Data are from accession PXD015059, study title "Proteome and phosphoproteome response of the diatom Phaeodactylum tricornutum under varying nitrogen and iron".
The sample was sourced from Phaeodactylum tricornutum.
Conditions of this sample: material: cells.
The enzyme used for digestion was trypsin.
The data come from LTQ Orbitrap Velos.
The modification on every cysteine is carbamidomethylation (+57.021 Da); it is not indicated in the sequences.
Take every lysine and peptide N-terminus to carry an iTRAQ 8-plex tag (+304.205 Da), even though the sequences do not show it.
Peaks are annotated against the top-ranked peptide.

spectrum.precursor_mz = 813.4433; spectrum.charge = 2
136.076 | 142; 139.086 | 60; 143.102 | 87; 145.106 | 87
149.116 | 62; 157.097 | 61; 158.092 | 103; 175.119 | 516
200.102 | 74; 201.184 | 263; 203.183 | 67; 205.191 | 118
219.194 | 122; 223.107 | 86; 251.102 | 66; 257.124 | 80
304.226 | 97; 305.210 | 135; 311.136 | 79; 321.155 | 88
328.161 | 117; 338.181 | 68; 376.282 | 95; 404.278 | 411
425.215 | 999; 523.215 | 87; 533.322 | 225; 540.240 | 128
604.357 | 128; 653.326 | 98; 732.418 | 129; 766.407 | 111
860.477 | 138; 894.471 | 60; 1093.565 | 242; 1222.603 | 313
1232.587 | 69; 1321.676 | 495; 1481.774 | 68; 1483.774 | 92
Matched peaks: y3 at 425.215; y1 at 175.119; b1 at 404.278; y10 at 1222.603; y9 at 1093.565; b2 at 533.322; Y immonium at 136.076; b5 at 860.477; cleaved tag at 305.210; b4 at 732.418; y4 at 540.240; b3 at 604.357; int AQQ at 328.161; y6 at 766.407; y1-NH3 at 158.092; y5 at 653.326; a1 at 376.282; y2-NH3 at 321.155; y4-NH3 at 523.215; int SY-CO at 223.107; int QQ at 257.124; int AQ at 200.102; y2 at 338.181; int SY at 251.102; y7 at 894.471
Best hit: VEAQQLIDSYR
Match confidence: 99%
Theoretical neutral mass: 1624.8727 Da | Precursor error: -0.4 ppm | Taxon: Phaeodactylum tricornutum | Observed mass: 1624.872 Da | Order not shown by the fragments: none